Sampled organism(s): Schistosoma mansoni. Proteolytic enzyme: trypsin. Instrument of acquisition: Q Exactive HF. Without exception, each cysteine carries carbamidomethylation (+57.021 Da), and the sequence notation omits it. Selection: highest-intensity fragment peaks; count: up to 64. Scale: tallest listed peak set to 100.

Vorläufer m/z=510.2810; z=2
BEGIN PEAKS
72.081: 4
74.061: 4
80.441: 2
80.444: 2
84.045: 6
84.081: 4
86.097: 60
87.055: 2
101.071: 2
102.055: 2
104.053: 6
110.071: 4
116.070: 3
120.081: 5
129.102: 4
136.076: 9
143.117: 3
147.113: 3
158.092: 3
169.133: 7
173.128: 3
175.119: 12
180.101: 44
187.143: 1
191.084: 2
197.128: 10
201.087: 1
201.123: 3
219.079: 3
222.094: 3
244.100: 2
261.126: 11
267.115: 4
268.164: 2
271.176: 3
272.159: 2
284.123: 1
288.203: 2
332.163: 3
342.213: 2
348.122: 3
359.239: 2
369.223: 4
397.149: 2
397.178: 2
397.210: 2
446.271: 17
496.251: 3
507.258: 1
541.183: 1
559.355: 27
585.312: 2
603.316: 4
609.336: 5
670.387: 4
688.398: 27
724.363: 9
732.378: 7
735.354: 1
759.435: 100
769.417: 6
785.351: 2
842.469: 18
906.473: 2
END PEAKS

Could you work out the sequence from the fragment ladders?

The precursor is at m/z 510.2810, its charge is 2+, and its neutral mass is 1018.547 Da.

y ions: C-terminus first, starting mass water plus a proton (19.018):
y1 175.119: +156.101 = R
y2 288.203: +113.084 = L/I
y3 359.239: +71.036 = A
y4 446.271: +87.032 = S
y5 559.355: +113.084 = L/I
y6 688.398: +129.043 = E
y7 759.435: +71.037 = A
y8 906.473: +147.038 = M(+15.99)
End of the y ladder to MH+: 113.08 = L/I

Here is the b series, read from the N-terminus and starting from a proton (1.007):
b2 261.126: +260.119 = tentatively L/I + M(+15.99), or P + Y, order unknown
b3 332.163: +71.037 = A

Peptide match LM(ox)AEISALR; calc. mass 1018.548 Da. The masses do not tell L from I, so that choice is not read from the ladders.

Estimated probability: 0.99
Peak labels: {"y7+": 759.435, "imm. L/I": 86.097, "y5+": 559.355, "y6+": 688.398, "y8-CH4SO+": 842.469, "y4+": 446.271, "y1+": 175.119, "b2+": 261.126, "b2-CH4SO+": 197.128, "imm. M": 104.053, "imm. E-H2O": 84.045, "y6-H2O+": 670.387, "internal-M(ox)A": 219.079, "y2-NH3+": 271.176, "b3+": 332.163, "internal-M(ox)AE": 348.122, "y1-NH3+": 158.092, "internal-IS": 201.123, "internal-IS-CO": 173.128, "b3-CH4SO+": 268.164, "b4-CH4SO+": 397.210, "imm. E": 102.055, "internal-ISA": 272.159, "y3-NH3+": 342.213, "y8+": 906.473, "internal-M(ox)A-CO": 191.084, "y3+": 359.239, "y2+": 288.203, "internal-AE": 201.087}